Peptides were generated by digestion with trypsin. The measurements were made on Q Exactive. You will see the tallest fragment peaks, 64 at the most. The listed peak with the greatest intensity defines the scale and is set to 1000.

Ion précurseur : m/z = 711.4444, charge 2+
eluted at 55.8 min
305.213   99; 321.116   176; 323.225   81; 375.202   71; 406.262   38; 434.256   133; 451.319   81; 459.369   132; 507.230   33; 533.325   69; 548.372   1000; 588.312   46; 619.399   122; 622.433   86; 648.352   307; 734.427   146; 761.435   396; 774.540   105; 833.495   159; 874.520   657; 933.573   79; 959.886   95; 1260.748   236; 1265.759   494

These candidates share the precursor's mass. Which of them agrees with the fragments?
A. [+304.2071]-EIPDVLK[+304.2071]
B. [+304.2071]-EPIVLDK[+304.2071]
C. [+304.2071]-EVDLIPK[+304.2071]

Option C: [+304.2071]-EVDLIPK[+304.2071].

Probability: 99%
Fragment annotation: y2+ (548.372), b5+ (874.520), b4+ (761.435), b3+ (648.352), b1+ (434.256), y4+ (774.540), tag ion (305.213), y1+ (451.319), b2+ (533.325), a1+ (406.262)